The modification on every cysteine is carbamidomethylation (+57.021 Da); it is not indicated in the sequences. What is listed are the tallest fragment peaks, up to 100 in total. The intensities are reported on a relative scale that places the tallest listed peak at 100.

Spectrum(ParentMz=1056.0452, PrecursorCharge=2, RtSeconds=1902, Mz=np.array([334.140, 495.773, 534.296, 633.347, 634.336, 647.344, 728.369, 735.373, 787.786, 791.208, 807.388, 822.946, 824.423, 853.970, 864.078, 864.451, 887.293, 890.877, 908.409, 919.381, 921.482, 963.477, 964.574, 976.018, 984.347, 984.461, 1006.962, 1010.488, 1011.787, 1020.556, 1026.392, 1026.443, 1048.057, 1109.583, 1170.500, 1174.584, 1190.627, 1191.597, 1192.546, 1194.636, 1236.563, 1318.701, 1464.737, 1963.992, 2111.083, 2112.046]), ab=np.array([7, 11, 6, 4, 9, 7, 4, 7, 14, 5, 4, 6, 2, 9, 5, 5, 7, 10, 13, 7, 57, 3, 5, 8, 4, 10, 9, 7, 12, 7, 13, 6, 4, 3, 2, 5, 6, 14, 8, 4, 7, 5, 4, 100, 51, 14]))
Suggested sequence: LKEYSDAGVQVPPPQGGVGAAA, 0.90
Calculated mass: 2110.0695 Da
Precursor mass error: +3.0 ppm
Matched intensity: 29%
Cleavages seen: 7 of 21
Measured neutral mass: 2110.076 Da
Ion assignments: b4 534.296, b7 807.388, y10 824.423, y11 921.482, b9 963.477, b20^2+ 976.018, y12 1020.556, b11 1190.627, b14-NH3 1464.737, precursor 2111.083

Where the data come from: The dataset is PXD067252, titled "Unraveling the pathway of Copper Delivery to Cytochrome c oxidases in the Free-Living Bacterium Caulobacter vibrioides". The sample was obtained from Caulobacter vibrioides NA1000. Sample details: strain: NA1000; material: whole cells. Digest: trypsin. Instrument of acquisition: timsTOF Pro.